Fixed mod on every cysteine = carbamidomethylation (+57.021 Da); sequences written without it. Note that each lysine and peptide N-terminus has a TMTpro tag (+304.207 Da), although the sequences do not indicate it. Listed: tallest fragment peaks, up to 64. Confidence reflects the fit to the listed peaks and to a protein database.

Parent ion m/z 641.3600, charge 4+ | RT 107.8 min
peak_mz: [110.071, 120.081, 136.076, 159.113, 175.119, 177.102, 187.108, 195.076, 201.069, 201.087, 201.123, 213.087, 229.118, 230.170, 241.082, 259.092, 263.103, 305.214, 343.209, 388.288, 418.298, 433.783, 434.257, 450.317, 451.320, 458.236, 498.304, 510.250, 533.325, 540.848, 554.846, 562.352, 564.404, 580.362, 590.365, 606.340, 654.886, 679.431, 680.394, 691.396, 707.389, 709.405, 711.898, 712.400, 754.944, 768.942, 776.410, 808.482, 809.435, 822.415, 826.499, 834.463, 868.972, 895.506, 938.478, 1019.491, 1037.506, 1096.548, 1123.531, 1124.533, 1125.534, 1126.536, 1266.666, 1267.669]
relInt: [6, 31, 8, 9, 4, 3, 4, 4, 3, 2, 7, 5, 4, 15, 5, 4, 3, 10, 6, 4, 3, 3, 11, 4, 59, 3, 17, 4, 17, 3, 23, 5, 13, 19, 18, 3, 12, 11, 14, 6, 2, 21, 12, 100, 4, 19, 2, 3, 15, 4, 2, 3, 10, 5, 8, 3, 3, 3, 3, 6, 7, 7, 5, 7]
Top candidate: EKELAEDIMSVEEK 0.99
Modified residues: only the fixed ones | Theoretical neutral mass: 2561.4080 Da | Taxon: Homo sapiens | Measured neutral mass: 2561.411 Da
Ions assigned:
159.11  int. SV-CO
187.11  int. SV
201.09  int. AE
201.12  int. DI-CO
229.12  int. DI
241.08  int. EE-H2O
259.09  int. EE
305.21  whole tag
433.78  b2^2+
434.26  b1
451.32  y1
498.30  b3^2+
554.85  b4^2+
562.35  y2-H2O
580.36  y2
590.37  b5^2+
654.89  b6^2+
691.40  y3-H2O
709.41  y3
712.40  b7^2+
768.94  b8^2+
834.46  b9^2+
868.97  b10-H2O^2+
895.51  y5

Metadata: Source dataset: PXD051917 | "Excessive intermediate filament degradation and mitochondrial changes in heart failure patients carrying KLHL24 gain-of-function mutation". This sample is of Homo sapiens origin. Proteins were proteolysed with trypsin. Instrument: Orbitrap Exploris 480; fragmentation: HCD.